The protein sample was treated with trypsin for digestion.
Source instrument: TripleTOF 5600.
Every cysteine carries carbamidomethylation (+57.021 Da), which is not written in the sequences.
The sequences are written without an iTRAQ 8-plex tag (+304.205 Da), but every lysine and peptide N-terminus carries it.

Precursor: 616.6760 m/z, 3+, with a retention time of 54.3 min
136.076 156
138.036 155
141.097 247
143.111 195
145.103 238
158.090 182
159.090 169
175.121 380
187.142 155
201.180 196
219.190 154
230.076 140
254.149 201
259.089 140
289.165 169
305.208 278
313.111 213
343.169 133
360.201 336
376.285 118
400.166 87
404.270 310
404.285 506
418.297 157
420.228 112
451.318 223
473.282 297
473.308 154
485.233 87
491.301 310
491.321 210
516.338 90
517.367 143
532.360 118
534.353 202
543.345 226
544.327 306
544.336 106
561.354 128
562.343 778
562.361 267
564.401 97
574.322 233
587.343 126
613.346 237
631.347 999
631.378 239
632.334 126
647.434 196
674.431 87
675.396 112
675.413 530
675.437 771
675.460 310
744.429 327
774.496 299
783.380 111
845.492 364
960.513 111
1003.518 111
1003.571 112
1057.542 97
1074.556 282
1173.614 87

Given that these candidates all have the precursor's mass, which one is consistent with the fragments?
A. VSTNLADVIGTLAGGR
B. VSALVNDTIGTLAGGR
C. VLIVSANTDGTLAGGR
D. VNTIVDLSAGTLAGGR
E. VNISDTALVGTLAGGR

B fits best. The counts of b and y ions that match are 9 for A, 17 for B, 8 for C, 7 for D and 7 for E.

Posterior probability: 99%
Peak identities: {"y1-17": 158.090, "y1": 175.121, "int. ND": 230.076, "y3": 289.165, "y4-17": 343.169, "y4": 360.201, "a1": 376.285, "b1": 404.285, "y5": 473.282, "b2-18": 473.308, "b2": 491.321, "a3": 534.353, "b3-18": 544.336, "b3": 562.343, "y6": 574.322, "y7-18": 613.346, "y7": 631.347, "b4": 675.437, "y8": 744.429, "b5": 774.496, "y9": 845.492, "y10": 960.513, "b7": 1003.571, "y11-17": 1057.542, "y11": 1074.556, "y12": 1173.614}